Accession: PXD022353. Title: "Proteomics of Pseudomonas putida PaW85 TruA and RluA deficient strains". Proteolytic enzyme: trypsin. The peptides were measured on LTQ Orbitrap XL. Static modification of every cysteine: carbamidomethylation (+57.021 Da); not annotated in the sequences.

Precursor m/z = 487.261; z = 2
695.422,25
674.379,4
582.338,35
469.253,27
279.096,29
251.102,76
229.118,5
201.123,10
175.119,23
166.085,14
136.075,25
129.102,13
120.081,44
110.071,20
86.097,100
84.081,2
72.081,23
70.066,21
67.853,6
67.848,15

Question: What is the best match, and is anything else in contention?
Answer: DYLIFFR, probability 0.98

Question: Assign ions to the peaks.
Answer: y1 +R (175.119) | y3 +FF (469.253) | y4 +I (582.338) | y5 +L (695.422) | b2 +DY (279.096) | a2 (251.102) | imm. L/I (86.097) | imm. F (120.081) | imm. Y (136.075)